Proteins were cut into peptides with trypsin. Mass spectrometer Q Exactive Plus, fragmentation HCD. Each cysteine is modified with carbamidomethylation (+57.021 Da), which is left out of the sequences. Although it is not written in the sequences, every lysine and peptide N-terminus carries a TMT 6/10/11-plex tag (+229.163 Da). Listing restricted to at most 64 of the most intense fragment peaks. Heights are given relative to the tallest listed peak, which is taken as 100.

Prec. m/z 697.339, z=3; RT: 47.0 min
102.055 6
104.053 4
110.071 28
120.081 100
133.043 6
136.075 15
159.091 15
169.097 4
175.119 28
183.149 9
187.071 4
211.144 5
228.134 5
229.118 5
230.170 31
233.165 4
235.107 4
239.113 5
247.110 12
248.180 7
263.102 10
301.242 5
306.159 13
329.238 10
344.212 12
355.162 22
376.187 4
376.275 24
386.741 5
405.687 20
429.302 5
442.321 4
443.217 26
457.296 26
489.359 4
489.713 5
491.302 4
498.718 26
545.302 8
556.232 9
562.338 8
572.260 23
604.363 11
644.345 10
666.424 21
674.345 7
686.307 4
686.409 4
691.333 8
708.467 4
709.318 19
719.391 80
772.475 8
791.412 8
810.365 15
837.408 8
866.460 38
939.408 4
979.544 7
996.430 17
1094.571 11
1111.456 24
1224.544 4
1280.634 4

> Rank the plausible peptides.
NIFDFLDGETHEHMR
Confidence in the match: 0.99

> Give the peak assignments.
E immonium 102.055, M immonium 104.053, H immonium 110.071, F immonium 120.081, y1 175.119, int. GE 187.071, int. LD 229.118, tag ion 230.170, int. FD-CO 235.107, int. TH 239.113, int. FD 263.102, y2 306.159, b1 344.212, y5++ 355.162, int. IFD 376.187, y6++ 405.687, a2 429.302, y3 443.217, b2 457.296, y8-H2O++ 489.713, y8++ 498.718, y9++ 556.232, y4 572.260, b3 604.363, y11++ 686.307, p-H2O+++ 691.333, y5 709.318, b4 719.391, y6 810.365, b5 866.460, y7 939.408, b6 979.544, y8 996.430, b7 1094.571, y9 1111.456, y10 1224.544, b9 1280.634

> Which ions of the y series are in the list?
y1, y2, y3, y4, y5, y6, y7, y8, y9, y10 and y11.